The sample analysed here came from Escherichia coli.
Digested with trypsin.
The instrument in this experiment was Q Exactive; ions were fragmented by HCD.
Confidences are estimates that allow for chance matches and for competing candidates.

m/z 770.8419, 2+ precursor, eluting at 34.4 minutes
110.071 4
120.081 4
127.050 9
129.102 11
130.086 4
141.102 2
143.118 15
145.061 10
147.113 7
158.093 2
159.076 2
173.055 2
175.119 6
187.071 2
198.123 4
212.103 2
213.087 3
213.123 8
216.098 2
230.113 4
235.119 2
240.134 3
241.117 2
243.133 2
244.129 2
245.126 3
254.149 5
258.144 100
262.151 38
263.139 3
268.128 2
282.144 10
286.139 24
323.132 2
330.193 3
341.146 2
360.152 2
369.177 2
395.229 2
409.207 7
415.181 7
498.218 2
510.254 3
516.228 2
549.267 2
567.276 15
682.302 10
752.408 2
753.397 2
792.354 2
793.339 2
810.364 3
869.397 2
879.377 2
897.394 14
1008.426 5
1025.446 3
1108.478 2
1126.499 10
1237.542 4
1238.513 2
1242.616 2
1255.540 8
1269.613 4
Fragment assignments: 147.113 -> y1 +K; 409.207 -> y3 +FD; 510.254 -> y4 +T; 567.276 -> y5 +G; 682.302 -> y6 +D; 810.364 -> y7 +Q; 897.394 -> y8 +S; 1025.446 -> y9 +Q; 1126.499 -> y10 +T; 1255.540 -> y11 +E; 173.055 -> b1 +(cam)-D; 286.139 -> b2 +L; 415.181 -> b3 +E; 516.228 -> b4 +T; 129.102 -> y1-H2O; 130.086 -> y1-NH3; 244.129 -> y2-H2O; 549.267 -> y5-H2O; 792.354 -> y7-H2O; 793.339 -> y7-NH3; 879.377 -> y8-H2O; 1008.426 -> y9-NH3; 1108.478 -> y10-H2O; 1238.513 -> y11-NH3; 268.128 -> b2-H2O; 498.218 -> b4-H2O; 145.061 -> a1; 258.144 -> a2; 159.076 -> int(GT); 212.103 -> int(TQ-H2O); 216.098 -> int(QS); 230.113 -> int(TQ); 243.133 -> int(LE); 120.081 -> imm F
Top hit: (cam)-DLETQSQDGTFDK [favoured]; or D(cam)LETQSQDGTFDK [outside chance]
Localization is not certain.